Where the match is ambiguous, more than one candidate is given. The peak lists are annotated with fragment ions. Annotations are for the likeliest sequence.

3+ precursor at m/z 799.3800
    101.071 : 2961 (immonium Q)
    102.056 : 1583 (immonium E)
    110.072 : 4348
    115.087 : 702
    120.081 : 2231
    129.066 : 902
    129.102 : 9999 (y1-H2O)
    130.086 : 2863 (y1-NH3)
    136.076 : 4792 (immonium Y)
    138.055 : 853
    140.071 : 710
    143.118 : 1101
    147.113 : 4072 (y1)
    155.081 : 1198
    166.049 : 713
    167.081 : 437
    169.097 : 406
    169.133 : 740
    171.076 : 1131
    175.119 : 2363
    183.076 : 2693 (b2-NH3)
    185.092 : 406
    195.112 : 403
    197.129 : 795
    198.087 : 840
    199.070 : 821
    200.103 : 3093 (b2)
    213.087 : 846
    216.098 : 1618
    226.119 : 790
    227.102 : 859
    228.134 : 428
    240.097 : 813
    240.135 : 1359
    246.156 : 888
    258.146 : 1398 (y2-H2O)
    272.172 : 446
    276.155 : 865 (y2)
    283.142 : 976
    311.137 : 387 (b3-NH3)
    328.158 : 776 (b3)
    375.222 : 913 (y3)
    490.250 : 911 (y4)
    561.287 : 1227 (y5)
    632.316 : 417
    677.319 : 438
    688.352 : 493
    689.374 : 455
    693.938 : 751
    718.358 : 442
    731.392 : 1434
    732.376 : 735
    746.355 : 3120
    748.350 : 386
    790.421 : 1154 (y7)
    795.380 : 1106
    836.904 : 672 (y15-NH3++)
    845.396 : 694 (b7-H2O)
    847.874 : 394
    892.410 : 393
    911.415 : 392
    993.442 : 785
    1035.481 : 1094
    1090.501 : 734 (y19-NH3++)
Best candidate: AQQSYERLDNDTNATKADVEK
Confidence in the match: 90%
Other contenders: n/a
Modifications: none
Formula: C98H158N30O40
Precursor error: -2.9 ppm
Matched intensity: 49%
Protein match: Formin-binding protein 1-like (FNBP1L, Q5T0N5)
Residues: 150-170
Protein's organism: Homo sapiens
Residues whose order the peaks leave open: A1-Q2, S4-A14, T15-K16

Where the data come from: Sample from Homo sapiens. The sample: strain: ZR-75-1; material: cultured breast cancer cells; health: breast carcinoma cell line; method: label-free LC-MS/MS, Q Exactive. Enzyme: trypsin. Which fragmentation method? HCD.